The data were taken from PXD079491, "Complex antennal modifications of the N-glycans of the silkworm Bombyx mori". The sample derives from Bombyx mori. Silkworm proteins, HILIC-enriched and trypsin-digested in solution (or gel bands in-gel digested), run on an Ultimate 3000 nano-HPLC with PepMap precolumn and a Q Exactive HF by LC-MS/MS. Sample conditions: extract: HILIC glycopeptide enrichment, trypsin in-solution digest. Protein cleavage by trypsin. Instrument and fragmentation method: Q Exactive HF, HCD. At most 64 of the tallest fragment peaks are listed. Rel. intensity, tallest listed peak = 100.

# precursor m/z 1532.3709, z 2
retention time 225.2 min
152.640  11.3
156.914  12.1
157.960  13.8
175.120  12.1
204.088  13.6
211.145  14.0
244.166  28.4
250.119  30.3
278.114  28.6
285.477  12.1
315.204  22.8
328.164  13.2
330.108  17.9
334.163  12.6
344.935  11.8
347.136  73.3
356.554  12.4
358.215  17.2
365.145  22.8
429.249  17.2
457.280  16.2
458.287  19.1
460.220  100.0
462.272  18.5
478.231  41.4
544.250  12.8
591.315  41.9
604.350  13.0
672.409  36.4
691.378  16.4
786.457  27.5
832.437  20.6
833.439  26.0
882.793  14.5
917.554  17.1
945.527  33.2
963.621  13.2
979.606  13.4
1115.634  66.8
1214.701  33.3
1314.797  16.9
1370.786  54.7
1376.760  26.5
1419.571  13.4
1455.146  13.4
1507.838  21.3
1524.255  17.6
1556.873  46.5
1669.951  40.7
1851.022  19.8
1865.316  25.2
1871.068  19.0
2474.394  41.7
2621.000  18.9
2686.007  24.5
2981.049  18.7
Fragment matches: 244.166 = y2 +PK; 315.204 = y3 +A; 462.272 = y4 +F; 672.409 = y6 +PI; 832.437 = y7 +C(+57.02); 945.527 = y8 +I; 1115.634 = y10 +GI; 1214.701 = y11 +V; 1370.786 = y13 +GV; 1556.873 = y14 +W; 1669.951 = y15 +L; 278.114 = b2 +(+57.02)-GY; 365.145 = b3 +S; 478.231 = b4 +L; 591.315 = b5 +I; 347.136 = b3-H2O; 460.220 = b4-H2O; 1376.760 = b12-H2O; 250.119 = a2; 211.145 = internal-IP; 358.215 = internal-PIF; 429.249 = internal-PIFA; 457.280 = internal-PIFV; 604.350 = internal-PIFVF; 691.378 = internal-PIFVFS
Possible identities:
- (+57.02)-GYSLIPIFVFSILWGVVGIIC(+57.02)PIFAPK (0.70)